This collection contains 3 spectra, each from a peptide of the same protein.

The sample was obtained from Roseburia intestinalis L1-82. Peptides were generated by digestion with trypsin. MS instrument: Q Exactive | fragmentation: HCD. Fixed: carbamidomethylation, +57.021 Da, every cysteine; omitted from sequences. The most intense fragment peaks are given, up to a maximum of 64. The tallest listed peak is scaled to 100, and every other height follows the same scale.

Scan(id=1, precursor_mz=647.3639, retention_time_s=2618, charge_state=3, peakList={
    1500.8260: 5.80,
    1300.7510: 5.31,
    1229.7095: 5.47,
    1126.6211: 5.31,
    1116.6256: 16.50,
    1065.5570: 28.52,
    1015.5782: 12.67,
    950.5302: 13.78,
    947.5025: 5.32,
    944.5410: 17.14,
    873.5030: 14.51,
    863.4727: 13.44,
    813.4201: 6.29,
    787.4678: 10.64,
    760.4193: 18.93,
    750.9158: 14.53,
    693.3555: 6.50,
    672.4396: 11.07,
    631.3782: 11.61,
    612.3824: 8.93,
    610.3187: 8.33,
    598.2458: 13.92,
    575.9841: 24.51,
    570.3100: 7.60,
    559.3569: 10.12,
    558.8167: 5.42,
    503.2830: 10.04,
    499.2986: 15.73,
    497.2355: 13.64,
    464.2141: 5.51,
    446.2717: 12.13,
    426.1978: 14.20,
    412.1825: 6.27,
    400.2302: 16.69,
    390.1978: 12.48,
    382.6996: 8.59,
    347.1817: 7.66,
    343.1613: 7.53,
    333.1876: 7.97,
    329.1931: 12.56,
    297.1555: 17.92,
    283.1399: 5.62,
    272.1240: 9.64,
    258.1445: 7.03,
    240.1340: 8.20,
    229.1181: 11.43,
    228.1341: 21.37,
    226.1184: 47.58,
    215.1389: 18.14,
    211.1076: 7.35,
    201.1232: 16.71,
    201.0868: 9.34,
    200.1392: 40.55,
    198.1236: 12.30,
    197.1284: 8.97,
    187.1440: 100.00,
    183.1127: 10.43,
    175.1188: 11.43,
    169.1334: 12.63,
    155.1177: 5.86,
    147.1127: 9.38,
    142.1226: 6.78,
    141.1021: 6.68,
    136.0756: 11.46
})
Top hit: TIPQAEALTAALEKINEK (99%)
Matched peaks:
147.1127	y1
390.1978	y3
503.2830	y4
631.3782	y5
760.4193	y6
873.5030	y7
944.5410	y8
1015.5782	y9
1116.6256	y10
558.8167	y10++
1229.7095	y11
1300.7510	y12
1500.8260	y14
750.9158	y14++
863.4727	y16++
575.9841	y16+++
215.1389	b2
258.1445	y2-H2O
197.1284	b2-H2O
693.3555	b7-H2O
187.1440	a2
272.1240	internal AEA
297.1555	internal PQA
426.1978	internal PQAE
497.2355	internal PQAEA
610.3187	internal PQAEAL
Further peaks fit a co-eluting peptide: NLDYDLIITGR (2+), giving y1 175.1188, b2 228.1341, y3 333.1876, b3 343.1613, y4 446.2717, y5 559.3569, y6 672.4396, y7 787.4678, y8 950.5302, y9 1065.5570

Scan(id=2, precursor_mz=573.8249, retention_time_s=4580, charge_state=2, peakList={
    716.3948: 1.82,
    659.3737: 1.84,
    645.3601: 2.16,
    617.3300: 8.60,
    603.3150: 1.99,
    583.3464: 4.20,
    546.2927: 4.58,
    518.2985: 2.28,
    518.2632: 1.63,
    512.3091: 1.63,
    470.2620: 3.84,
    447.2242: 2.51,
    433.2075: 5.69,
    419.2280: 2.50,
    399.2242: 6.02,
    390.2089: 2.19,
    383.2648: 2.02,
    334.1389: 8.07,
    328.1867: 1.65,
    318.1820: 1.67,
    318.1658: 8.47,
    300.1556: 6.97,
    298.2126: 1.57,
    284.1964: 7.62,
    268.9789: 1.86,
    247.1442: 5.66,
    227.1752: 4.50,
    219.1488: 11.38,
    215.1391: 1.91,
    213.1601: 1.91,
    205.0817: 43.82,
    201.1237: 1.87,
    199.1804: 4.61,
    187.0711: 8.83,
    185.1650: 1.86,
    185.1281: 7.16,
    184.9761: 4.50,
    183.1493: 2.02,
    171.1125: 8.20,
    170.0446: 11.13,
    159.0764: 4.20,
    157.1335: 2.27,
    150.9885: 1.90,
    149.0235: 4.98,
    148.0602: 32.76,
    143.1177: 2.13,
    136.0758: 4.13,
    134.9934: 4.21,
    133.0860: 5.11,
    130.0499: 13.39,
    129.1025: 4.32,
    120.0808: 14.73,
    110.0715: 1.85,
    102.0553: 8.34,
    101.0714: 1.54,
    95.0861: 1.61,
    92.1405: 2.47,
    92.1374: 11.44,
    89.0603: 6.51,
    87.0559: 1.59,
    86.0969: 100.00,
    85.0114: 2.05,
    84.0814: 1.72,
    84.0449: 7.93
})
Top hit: VFADIVAILGE (99%)
Matched peaks:
148.0602	y1
205.0817	y2
318.1658	y3
247.1442	b2
318.1820	b3
433.2075	b4
546.2927	b5
645.3601	b6
716.3948	b7
130.0499	y1-H2O
187.0711	y2-H2O
300.1556	y3-H2O
583.3464	y6-H2O
219.1488	a2
518.2985	a5
143.1177	internal VA-CO
157.1335	internal AI-CO
171.1125	internal VA
185.1281	internal AI
185.1650	internal IV-CO
199.1804	internal IL-CO
213.1601	internal IV
227.1752	internal IL
284.1964	internal IVA
298.2126	internal AIL
328.1867	internal DIV
334.1389	internal FAD
399.2242	internal ADIV
447.2242	internal FADI
84.0449	E-H2O immonium
86.0969	L/I immonium
102.0553	E immonium
120.0808	F immonium

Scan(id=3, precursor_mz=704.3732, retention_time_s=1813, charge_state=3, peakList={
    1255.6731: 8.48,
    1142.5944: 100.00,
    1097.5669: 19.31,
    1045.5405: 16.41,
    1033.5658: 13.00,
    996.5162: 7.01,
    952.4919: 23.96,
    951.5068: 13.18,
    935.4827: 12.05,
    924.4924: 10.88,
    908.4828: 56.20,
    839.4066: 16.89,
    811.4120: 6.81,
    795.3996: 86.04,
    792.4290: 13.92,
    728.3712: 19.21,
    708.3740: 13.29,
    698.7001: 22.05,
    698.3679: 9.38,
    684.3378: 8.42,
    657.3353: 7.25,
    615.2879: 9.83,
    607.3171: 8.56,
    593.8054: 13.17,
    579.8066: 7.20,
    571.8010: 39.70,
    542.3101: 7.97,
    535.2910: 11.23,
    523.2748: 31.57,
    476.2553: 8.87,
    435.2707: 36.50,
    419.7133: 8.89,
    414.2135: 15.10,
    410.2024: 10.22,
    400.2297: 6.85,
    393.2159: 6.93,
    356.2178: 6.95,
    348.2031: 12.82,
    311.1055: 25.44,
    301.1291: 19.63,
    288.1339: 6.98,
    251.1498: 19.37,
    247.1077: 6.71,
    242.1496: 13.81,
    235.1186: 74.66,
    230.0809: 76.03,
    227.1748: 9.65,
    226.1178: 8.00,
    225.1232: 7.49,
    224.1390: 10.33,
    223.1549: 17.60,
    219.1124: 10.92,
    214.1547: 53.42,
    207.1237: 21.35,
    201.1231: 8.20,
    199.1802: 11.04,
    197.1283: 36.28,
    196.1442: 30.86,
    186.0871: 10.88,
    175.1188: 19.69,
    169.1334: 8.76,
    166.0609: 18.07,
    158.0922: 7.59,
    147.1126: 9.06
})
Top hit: QIADKYHIPHISTGDIFR (99%)
Matched peaks:
175.1188	y1
435.2707	y3
607.3171	y5
795.3996	y7
908.4828	y8
1045.5405	y9
523.2748	y9++
1142.5944	y10
571.8010	y10++
1255.6731	y11
935.4827	y16++
242.1496	b2
158.0922	y1-NH3
224.1390	b2-H2O
225.1232	b2-NH3
410.2024	b4-H2O
839.4066	b7-NH3
419.7133	b7-H2O++
951.5068	b8-H2O
952.4919	b8-NH3
476.2553	b8-H2O++
593.8054	b10-NH3++
214.1547	a2
698.3679	prec-H2O+++
698.7001	prec-NH3+++
201.1231	internal IS
207.1237	internal PH-CO
223.1549	internal HI-CO
235.1186	internal PH
251.1498	internal HI
301.1291	internal YH
348.2031	internal HIP
414.2135	internal YHI
542.3101	internal KYHI
Further peaks fit a co-eluting peptide: YM[+15.9949]TGFGTVAAM[+15.9949]VK (2+), giving y1 147.1126, b2 311.1055, y3 393.2159, y5 535.2910, y8 792.4290, y10 996.5162, y11 1097.5669

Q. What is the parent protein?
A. Adenylate kinase (adk, C7GCY3).

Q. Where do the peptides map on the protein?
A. QIADKYHIPHISTGDIFR (19-36), TIPQAEALTAALEKINEK (89-106), VFADIVAILGE (204-214).

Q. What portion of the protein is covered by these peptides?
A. Residue count: 47 covered of 214 total (22%).